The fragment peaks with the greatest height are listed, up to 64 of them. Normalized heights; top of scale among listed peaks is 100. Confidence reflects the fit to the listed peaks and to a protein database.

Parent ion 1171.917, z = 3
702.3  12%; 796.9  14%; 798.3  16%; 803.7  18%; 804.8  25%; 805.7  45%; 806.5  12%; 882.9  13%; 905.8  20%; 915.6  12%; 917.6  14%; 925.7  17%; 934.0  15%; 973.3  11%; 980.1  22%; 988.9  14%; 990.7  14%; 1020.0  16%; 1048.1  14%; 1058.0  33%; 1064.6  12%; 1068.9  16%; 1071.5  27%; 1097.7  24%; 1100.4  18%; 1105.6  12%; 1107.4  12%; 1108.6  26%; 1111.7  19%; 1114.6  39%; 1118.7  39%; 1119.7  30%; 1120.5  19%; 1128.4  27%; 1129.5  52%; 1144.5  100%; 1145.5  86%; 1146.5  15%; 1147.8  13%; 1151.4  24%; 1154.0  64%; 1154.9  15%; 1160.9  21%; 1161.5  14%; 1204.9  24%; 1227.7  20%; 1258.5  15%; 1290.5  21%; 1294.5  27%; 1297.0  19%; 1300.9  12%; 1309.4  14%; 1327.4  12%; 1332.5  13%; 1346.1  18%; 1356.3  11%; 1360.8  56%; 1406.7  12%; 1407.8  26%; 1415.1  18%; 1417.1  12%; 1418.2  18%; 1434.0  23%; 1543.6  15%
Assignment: LDYSTTLQLASYLQHEDDYLPLMTGLNALSK
Certainty: fairly confident, 90%
Modifications: none; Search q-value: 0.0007
Fragment ions: 702.3 -> y7, 1129.5 -> b19++, 1144.5 -> y11, 1145.5 -> y11 iso1, 1204.9 -> y21++, 1297.0 -> y23++, 1356.3 -> b23++, 1360.8 -> y24++, 1406.7 -> b24++

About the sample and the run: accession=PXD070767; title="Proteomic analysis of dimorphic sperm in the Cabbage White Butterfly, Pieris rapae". Source species: Pieris rapae rapae. The study characterizes the sperm proteome of the Cabbage White butterfly, comparing fertilizing eupyrene sperm with anucleate apyrene sperm. Sperm morphs were separated by panning from wild-caught adult males, pooled three males per biological replicate (six per morph), and analyzed label-free with technical replicates. Experimental condition: health: wild-caught adult male. Cleavage enzyme: trypsin. The mass spectrometer used was Orbitrap Fusion Lumos, with CID as the fragmentation method. Fragments were measured at unit resolution, so match them within 0.5 m/z.